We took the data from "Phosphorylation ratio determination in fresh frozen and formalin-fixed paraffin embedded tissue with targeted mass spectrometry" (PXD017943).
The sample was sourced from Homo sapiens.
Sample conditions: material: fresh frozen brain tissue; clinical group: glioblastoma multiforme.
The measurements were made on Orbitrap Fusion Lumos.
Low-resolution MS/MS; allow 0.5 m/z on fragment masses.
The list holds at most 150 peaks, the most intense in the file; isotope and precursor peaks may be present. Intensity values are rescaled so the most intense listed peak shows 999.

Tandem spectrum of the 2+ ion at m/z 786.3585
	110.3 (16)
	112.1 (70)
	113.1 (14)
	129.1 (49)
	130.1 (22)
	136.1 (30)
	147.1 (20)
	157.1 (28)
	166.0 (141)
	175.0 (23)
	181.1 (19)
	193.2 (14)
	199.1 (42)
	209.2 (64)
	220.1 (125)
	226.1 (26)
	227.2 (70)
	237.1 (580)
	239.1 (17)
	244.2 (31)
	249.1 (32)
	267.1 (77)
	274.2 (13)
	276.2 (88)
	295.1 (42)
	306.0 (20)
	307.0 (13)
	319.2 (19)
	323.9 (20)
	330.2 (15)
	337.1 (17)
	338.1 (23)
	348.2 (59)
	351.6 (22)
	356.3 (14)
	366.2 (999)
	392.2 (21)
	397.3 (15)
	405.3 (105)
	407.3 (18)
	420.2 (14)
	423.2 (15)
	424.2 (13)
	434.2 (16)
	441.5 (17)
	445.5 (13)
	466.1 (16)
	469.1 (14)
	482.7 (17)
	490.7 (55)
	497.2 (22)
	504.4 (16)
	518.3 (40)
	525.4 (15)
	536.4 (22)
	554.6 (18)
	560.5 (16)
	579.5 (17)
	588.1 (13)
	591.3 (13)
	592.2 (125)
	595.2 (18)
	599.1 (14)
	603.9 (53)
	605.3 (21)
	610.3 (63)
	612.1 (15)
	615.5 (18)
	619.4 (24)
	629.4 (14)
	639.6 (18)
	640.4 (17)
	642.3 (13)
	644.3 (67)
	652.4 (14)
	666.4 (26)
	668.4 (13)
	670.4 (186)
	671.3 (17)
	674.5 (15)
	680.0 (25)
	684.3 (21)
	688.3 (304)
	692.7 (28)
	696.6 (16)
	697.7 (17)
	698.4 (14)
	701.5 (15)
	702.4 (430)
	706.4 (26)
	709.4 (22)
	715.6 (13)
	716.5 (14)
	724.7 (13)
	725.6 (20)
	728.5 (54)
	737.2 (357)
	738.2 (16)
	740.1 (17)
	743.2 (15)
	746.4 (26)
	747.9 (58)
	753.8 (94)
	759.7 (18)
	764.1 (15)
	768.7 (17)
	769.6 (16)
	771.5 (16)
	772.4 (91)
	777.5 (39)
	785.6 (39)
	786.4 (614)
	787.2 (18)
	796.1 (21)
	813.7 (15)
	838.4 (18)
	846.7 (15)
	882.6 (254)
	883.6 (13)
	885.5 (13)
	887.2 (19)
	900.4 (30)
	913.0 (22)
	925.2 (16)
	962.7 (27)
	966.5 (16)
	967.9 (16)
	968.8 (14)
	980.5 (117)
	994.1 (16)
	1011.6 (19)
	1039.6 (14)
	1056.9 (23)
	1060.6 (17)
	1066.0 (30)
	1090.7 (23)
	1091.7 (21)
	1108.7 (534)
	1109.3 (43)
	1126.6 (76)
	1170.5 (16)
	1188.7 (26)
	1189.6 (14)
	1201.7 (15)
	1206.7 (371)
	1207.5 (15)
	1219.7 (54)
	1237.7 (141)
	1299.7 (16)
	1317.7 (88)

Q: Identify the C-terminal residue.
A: Arginine [R].

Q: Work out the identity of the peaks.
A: 175.0 y1 +R, 276.2 y2 +T, 405.3 y3 +E, 605.3 y5 +TV, 702.4 y6 +P, 980.5 y8 +PT[+79.9663], 490.7 y8^2, 1206.7 y10 +PE, 603.9 y10^2, 237.1 b2 +VH, 366.2 b3 +E, 592.2 b5 +PE, 157.1 y1-18, 684.3 y6-18, 882.6 y8-98, 1011.6 y9-98, 1108.7 y10-98, 1237.7 y11-98, 1317.7 y11-18, 619.4 y11-98^2, 688.3 y12-98^2, 220.1 b2-17, 348.2 b3-18, 772.4 b7-98, 209.2 a2, 737.2 precursor-98^2, 777.5 precursor-18^2, 883.6 y8-98 isotope, 1207.5 y10 isotope

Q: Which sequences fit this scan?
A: VHEPEPT[+79.9663]PTVETR
Certainty: almost certain, 99%